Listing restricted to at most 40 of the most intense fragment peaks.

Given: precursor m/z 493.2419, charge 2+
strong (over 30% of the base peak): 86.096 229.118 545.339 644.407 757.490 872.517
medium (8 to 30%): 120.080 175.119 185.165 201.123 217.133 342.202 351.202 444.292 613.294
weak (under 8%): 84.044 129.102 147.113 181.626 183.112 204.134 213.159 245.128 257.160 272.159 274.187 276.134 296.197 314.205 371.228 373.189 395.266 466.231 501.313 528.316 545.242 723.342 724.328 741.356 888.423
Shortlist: {"PFQFDFGK": 0.98}
Modified residues: none
Monoisotopic mass: 984.4705 Da
Precursor mass error: -1.3 ppm
Ions assigned: a2 217.133, y3 351.202, F immonium 120.080, y5 613.294, y2 204.134, y7 888.423, y6-NH3 724.328, b2 245.128, y1-H2O 129.102, y4 466.231, y6 741.356, y1 147.113, b3 373.189, y6-H2O 723.342, Q-NH3 immonium 84.044

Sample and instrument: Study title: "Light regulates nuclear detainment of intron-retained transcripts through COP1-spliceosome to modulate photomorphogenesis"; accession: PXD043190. Species: Arabidopsis thaliana. Conditions of this sample: genotype: DCS1 overexpression (YFP tag); treatment: immunoprecipitation bait DCS1 (YFP tag). The peptides come from proteins digested with trypsin. Precursors were fragmented using HCD; instrument: Orbitrap Fusion.